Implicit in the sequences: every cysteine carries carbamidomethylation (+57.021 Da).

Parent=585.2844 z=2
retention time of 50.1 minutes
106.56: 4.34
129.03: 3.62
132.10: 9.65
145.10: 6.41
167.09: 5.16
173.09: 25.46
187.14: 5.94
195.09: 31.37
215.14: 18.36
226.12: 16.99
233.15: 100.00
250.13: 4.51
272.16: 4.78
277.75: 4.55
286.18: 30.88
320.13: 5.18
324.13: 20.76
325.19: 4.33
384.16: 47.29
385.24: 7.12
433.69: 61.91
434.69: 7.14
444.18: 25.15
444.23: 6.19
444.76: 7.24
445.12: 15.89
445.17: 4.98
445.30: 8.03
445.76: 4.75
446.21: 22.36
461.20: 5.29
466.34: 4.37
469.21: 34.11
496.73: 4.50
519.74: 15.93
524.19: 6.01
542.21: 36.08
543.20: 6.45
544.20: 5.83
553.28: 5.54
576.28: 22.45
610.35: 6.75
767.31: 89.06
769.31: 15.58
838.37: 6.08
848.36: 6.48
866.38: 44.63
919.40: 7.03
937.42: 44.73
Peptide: GHEMSPQVATL, high, 99%
Precursor mass error: -0.4 ppm
Bond coverage: 8 of 10
Neutral mass: 1168.554 Da
Peptide ends: one end was not made by the enzyme
Fragment annotation: 233.15 [y2], 767.31 [b7], 433.69 [b8 2+], 384.16 [b7 2+], 937.42 [b9], 866.38 [b8], 542.21 [b5], 469.21 [b9 2+], 195.09 [b2], 286.18 [y3-H2O], 173.09 [AT internal], 576.28 [precursor-H2O 2+], 324.13 [b3], 215.14 [y2-H2O], 226.12 [PQ internal], 519.74 [b10 2+], 132.10 [y1], 385.24 [y4-H2O], 919.40 [b9-H2O], 610.35 [y6-H2O], 848.36 [b8-H2O], 145.10 [AT-CO internal], 524.19 [b5-H2O], 320.13 [b6 2+], 167.09 [a2], 445.17 [EMSP internal], 272.16 [VAT internal], 325.19 [PQV internal]

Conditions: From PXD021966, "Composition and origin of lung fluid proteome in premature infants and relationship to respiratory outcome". The sample was prepared from Homo sapiens. Global proteomics of tracheal aspirate and plasma from intubated extremely premature infants with lung injury, to find the composition and origin of lung fluid proteins and candidate biomarkers of later respiratory outcome. This deposit contains tracheal aspirate and plasma runs from different infants. Experimental condition: material: tracheal aspirate; clinical group: intubated premature infant with lung injury. Cleavage enzyme: trypsin. The peptide ions were fragmented by HCD; the mass spectrometer was Q Exactive.